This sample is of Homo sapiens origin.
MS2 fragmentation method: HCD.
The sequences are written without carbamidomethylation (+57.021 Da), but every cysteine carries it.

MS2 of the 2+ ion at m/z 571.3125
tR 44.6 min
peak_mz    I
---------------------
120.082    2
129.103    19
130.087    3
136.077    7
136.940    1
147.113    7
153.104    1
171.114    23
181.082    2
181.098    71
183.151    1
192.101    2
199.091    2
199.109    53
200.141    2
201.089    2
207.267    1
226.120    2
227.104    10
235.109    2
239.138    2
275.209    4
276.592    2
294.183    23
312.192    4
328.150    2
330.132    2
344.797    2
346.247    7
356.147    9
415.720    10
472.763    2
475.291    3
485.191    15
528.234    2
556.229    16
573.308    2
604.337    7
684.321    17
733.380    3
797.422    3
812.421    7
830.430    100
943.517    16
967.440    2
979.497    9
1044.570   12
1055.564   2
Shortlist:
#1 PTIPEEEAKK, 99%
Modified residues: none
Formula: C50H84N12O18
Mass error: +6.8 ppm
Intensity explained: 89%
Protein: Peroxiredoxin-6 (PRDX6, P30041)
Precursor neutral mass: 1140.610 Da
Interpreted peaks: y1-18 = 129.10 | y1-17 = 130.09 | y1 = 147.11 | a2 = 171.11 | b2-18 = 181.10 | b2 = 199.11 | int. AK = 200.14 | int. EA = 201.09 | int. PE = 227.10 | y2 = 275.21 | b3-18 = 294.18 | b3 = 312.19 | int. EEA = 330.13 | y3 = 346.25 | int. PEE = 356.15 | y7(2+) = 415.72 | y4 = 475.29 | int. PEEE = 485.19 | int. PEEEA = 556.23 | y5 = 604.34 | int. PEEEAK = 684.32 | y6 = 733.38 | y7-18 = 812.42 | y7 = 830.43 | y8 = 943.52 | y9 = 1044.57